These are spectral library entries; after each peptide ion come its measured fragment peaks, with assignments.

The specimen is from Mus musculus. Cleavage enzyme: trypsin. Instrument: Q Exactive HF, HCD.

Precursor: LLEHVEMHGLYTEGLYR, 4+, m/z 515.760
(120.08, 313)
(129.10, 455)
(130.06, 93)
(130.09, 194)
(136.08, 999) = imm. Y
(141.07, 140)
(143.12, 281) = int GL-CO
(147.11, 321)
(158.09, 188) = y1-NH3+
(159.08, 49) = int EG-CO
(159.09, 164)
(167.08, 50)
(169.06, 93) = int EG-H2O
(171.11, 93) = int GL
(173.13, 143)
(175.12, 651) = y1+
(185.09, 97)
(185.16, 97)
(186.09, 47)
(187.07, 118) = int EG
(187.14, 102)
(199.18, 366) = a2+
(200.14, 131)
(201.12, 168)
(203.10, 56) = int TE-CO
(206.09, 89)
(213.16, 94)
(218.15, 53)
(227.17, 163) = b2+
(231.10, 122) = int TE
(240.13, 120)
(245.12, 96)
(258.14, 92)
(260.19, 98)
(262.15, 218)
(267.11, 54) = int EH
(288.12, 54) = int TEG
(304.96, 50)
(321.16, 170) = y2-NH3+
(331.23, 51)
(338.18, 547) = y2+
(375.23, 495)
(387.19, 55)
(451.27, 57) = y3+
(467.21, 96)
(481.25, 91)
(488.32, 100)
(493.28, 53) = b4+
(495.24, 101) = b8++
(508.29, 778) = y4+
(523.76, 386) = b9++
(566.30, 96)
(573.37, 50)
(580.30, 142) = b10++
(602.36, 111)
(619.32, 130) = y5-H2O+
(630.42, 193)
(637.33, 212) = y5+
(667.33, 93)
(670.19, 51)
(703.36, 52)
(743.50, 90)
(852.42, 103) = b7+
(972.47, 135)
Confidence in the match: firm, 99%

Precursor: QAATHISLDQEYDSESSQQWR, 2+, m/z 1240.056
(120.08, 77)
(129.10, 82)
(136.08, 232) = imm. Y
(147.11, 87)
(175.12, 389) = y1+
(223.16, 104)
(223.54, 114)
(304.98, 72)
(464.23, 85)
(481.25, 79) = a5+
(489.26, 114) = y3+
(491.24, 264) = b5-H2O+
(492.22, 646) = b5-NH3+
(509.25, 381) = b5+
(577.30, 80)
(604.31, 87) = b6-H2O+
(605.30, 368) = b6-NH3+
(622.33, 335) = b6+
(674.32, 88)
(692.34, 75) = b7-NH3+
(782.83, 91)
(787.40, 85)
(791.38, 258) = y6+
(800.41, 213)
(891.43, 80)
(899.46, 75)
(919.47, 72) = b9-H2O+
(920.43, 220) = y7+
(986.44, 71)
(1007.45, 577) = y8+
(1054.48, 111) = y17++
(1105.46, 69) = y9-NH3+
(1122.47, 92) = y9+
(1126.02, 68)
(1172.54, 534)
(1173.53, 378)
(1176.55, 74) = b11-H2O+
(1177.54, 90) = b11-NH3+
(1194.62, 266)
(1199.56, 303)
(1222.54, 234)
(1230.59, 72)
(1231.05, 276) = precursor-H2O++
(1231.55, 667) = precursor-NH3++
(1232.04, 579)
(1285.54, 312) = y10+
(1414.60, 92) = y11+
(1415.62, 202)
(1417.75, 102)
(1455.64, 90) = b13-NH3+
(1472.65, 68) = b13+
(1473.66, 83) = b13+ isotope
(1525.63, 78) = y12-NH3+
(1526.68, 88)
(1529.66, 125)
(1542.64, 337) = y12+
(1564.67, 268)
(1657.67, 315) = y13+
(1770.74, 207) = y14+
(1857.78, 999) = y15+
(1916.88, 82)
(1934.94, 76)
(1936.83, 67)
(1970.85, 312) = y16+
Confidence in the match: firm, 99%

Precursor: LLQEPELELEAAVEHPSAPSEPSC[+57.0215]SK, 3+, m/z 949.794
(129.10, 165) = y1-H2O+
(136.08, 225)
(138.06, 182)
(147.11, 128) = y1+
(175.12, 150)
(185.09, 168) = int PS
(199.11, 129) = int EP-CO
(199.18, 823) = a2+
(204.09, 134)
(212.10, 206)
(227.10, 342) = int EP
(227.17, 430) = b2+
(230.11, 293) = int QE-CO
(240.10, 209) = int QE-H2O
(241.08, 223)
(242.15, 218) = int LQ
(243.13, 179) = int EL
(254.11, 362)
(258.11, 629) = int QE
(325.15, 443)
(338.13, 162)
(340.19, 202) = int PEL
(343.16, 366) = int SAPS
(354.17, 146)
(355.23, 638) = b3+
(356.23, 119)
(371.19, 176) = int LQE
(384.19, 136)
(394.17, 110) = y3+
(414.20, 395)
(455.22, 146)
(469.23, 271) = int EPEL
(484.28, 227) = b4+
(485.24, 137)
(569.27, 128)
(578.26, 881) = y5+
(580.26, 181)
(582.31, 116) = int PELEL
(639.31, 134)
(711.35, 145) = int PELELE
(782.39, 164)
(827.39, 124) = y16++
(853.43, 156)
(868.74, 120)
(891.39, 562) = y8+
(892.40, 241)
(962.42, 137) = y9+
(1012.96, 150) = y19++
(1032.45, 144)
(1033.46, 243)
(1049.45, 114) = y10+
(1069.50, 155) = y20++
(1081.53, 134)
(1146.51, 999) = y11+
(1182.56, 726) = y22++
(1200.62, 122)
(1218.59, 172) = b23-H2O++
(1247.56, 152)
(1283.57, 219) = y12+
(1412.59, 210) = y13+
(1511.67, 121) = y14+
(1582.69, 163)
(1653.73, 120) = y16+
(1786.83, 127)
Confidence in the match: firm, 99%

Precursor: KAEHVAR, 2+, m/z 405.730
(129.10, 761)
(130.09, 137)
(136.08, 58)
(147.11, 157)
(155.12, 91)
(158.09, 400) = y1-NH3+
(166.06, 45)
(175.12, 999) = y1+
(181.11, 59)
(182.13, 44) = b2-H2O+
(183.11, 61) = b2-NH3+
(185.09, 62)
(200.14, 55) = b2+
(203.10, 47)
(204.93, 44)
(209.10, 117)
(209.14, 71) = int HV-CO
(213.09, 62)
(214.92, 51)
(232.93, 310)
(234.14, 54)
(237.13, 108) = int HV
(241.13, 47)
(241.64, 143) = y4++
(246.16, 155) = y2+
(249.10, 95) = int EH-H2O
(250.94, 221)
(258.14, 51)
(259.14, 110)
(267.11, 94) = int EH
(276.17, 917)
(285.14, 128)
(289.15, 74)
(297.16, 83) = y5-H2O++
(326.14, 95)
(331.20, 81)
(336.77, 220)
(338.14, 159) = int AEH
(341.68, 75) = y6++
(345.07, 56)
(345.22, 216) = y3+
(360.63, 81)
(361.12, 49)
(361.18, 51)
(366.18, 61)
(366.63, 46)
(370.17, 85)
(375.63, 64)
(376.86, 129)
(387.20, 361)
(388.18, 167)
(388.71, 45)
(397.22, 99) = precursor-NH3++
(432.22, 52)
(437.21, 90) = int AEHV
(440.24, 95)
(465.26, 46)
(481.21, 102)
(482.28, 448) = y4+
(569.28, 150)
(593.32, 66) = y5-H2O+
(611.32, 456) = y5+
(682.36, 963) = y6+
(692.35, 62)
Confidence in the match: firm, 99%